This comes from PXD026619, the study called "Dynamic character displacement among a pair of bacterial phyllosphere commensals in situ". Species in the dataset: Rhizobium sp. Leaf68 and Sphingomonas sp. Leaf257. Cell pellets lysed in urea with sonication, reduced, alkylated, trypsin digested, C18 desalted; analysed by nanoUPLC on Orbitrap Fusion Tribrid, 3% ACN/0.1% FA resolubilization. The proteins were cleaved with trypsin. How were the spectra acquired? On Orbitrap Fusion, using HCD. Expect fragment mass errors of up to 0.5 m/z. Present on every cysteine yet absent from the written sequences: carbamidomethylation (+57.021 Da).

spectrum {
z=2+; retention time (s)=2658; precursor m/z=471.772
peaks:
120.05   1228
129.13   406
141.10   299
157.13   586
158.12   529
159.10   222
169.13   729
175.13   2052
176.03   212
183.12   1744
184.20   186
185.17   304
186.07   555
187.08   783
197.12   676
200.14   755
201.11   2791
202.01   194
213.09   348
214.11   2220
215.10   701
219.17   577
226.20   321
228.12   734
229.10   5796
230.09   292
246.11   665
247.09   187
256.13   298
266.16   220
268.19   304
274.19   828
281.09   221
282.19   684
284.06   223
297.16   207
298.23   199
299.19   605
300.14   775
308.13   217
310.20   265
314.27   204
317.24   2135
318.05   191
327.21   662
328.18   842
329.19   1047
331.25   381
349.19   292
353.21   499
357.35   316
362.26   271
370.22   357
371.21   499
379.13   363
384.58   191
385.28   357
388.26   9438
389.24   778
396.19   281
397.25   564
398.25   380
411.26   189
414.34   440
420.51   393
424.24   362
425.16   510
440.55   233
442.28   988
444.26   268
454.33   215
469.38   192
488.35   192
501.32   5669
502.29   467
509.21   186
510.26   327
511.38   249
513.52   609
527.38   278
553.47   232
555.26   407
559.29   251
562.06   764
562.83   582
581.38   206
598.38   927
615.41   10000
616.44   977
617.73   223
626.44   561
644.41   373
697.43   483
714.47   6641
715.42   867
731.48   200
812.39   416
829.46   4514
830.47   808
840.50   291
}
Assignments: y1 175.13, y2 246.11, y3 317.24, y4 388.26, y5 501.32, y6 615.41, y7 714.47, y8 829.46, b2 229.10, b3 328.18, b4 442.28, b5 555.26, b6 626.44, y1-H2O 157.13, y2-H2O 228.12, y4-NH3 371.21, b3-H2O 310.20, b4-H2O 424.24, a2 201.11, y6-NH3 or a6 598.38, y4 13C 389.24, y5 13C 502.29, y6 13C 616.44, y7 13C 715.42, y8 13C 830.47
Rank 1: IDVNIAAAR
Assignment confidence: confident
Could also be: n/a
Mods: none; Molecular formula: C40H71N13O13; Source protein: L,D-transpeptidase family protein (N4G62_00290, A0ABU5LKL5); Protein positions: 256-264; Order not shown by the fragments: none